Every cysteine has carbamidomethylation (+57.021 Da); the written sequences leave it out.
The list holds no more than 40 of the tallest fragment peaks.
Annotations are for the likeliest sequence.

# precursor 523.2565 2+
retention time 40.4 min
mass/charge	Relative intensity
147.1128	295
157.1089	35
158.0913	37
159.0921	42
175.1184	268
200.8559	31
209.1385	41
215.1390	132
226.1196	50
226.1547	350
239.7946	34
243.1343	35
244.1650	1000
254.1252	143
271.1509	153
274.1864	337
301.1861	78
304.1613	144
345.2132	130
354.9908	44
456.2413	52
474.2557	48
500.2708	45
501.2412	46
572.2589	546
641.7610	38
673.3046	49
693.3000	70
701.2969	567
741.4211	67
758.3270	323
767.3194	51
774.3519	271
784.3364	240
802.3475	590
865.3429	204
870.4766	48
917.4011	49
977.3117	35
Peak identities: 147.1128 [y1], 244.1650 [y2], 345.2132 [y3], 474.2557 [y4], 271.1509 [b2], 572.2589 [b4], 701.2969 [b5], 802.3475 [b6], 226.1547 [y2-H2O], 456.2413 [y4-H2O], 254.1252 [b2-NH3], 784.3364 [b6-H2O], 673.3046 [a5], 774.3519 [a6], 159.0921 [immonium W]
Suggested sequence: NRWDETPK (secure, 99%)
Modifications: none
Monoisotopic mass: 1044.4989 Da
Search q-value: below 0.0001
Species: Homo sapiens
Precursor neutral mass: 1044.498 Da
Order not fixed by the main ion series: N1-R2, W3-D4

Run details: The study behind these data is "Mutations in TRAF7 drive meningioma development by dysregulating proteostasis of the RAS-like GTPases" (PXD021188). The biological source of the sample is Homo sapiens. Sample details: material: primary meningeal cells; extract: tryptic digest, total proteome. The proteins were cleaved with trypsin. Recorded on Q Exactive HF.